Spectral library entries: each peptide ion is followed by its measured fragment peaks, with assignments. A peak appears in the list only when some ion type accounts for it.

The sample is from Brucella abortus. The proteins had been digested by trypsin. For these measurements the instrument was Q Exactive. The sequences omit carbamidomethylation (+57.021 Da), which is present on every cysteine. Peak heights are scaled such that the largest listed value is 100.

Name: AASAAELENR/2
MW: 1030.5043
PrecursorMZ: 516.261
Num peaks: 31
131.082 19 int(AS-CO)
141.067 2 int(AS-H2O)
143.082 39 b2
158.093 2 y1-NH3
159.077 26 int(AS)
173.092 2 int(AE-CO)
175.121 24 y1
201.087 8 int(AE)
212.104 49 b3-H2O
230.114 32 b3
272.132 8 y2-NH3
283.140 16 b4-H2O
289.163 29 y2
301.151 8 b4
314.172 2 int(AEL)
354.180 2 b5-H2O
359.157 2 int(SAAE)
372.183 2 b5
401.181 2 y3-NH3
418.204 23 y3
436.219 2 y8-H2O^2
514.264 3 y4-NH3
531.286 65 y4
642.315 11 y5-H2O
660.327 65 y5
714.342 3 y6-NH3
731.370 100 y6
802.409 45 y7
871.420 5 y8-H2O
889.442 67 y8
960.483 2 y9
Conf.: 99%

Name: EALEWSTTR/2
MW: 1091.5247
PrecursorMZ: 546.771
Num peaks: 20
159.090 18 W immonium
173.092 24 a2
183.077 12 b2-H2O
201.087 28 b2
215.139 11 int(LE-CO)
243.134 18 int(LE)
259.141 6 y2-NH3
276.167 8 y2
296.163 13 b3-H2O
314.172 7 b3
317.152 2 y5-NH3^2
377.215 13 y3
447.217 2 y4-NH3
464.247 62 y4
632.313 2 y5-H2O
633.307 3 y5-NH3
650.327 100 y5
761.362 15 y6-H2O
779.369 59 y6
892.456 28 y7
Conf.: 99%

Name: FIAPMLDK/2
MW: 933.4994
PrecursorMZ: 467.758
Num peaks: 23
120.081 91 F immonium
129.103 4 y1-H2O
130.086 2 y1-NH3
141.103 4 int(AP-CO)
147.113 7 y1
169.098 6 int(AP)
201.106 7 int(PM-CO)
229.100 14 int(PM)
233.165 100 a2
261.160 25 b2
262.139 14 y2
300.138 10 int(APM)
302.162 8 y5^2
337.680 1 y6^2
342.185 6 int(PML)
375.224 21 y3
457.211 12 int(PMLD)
506.267 11 y4
585.305 2 y5-H2O
603.318 43 y5
656.350 8 y6-H2O
674.356 70 y6
787.446 7 y7
Conf.: 99%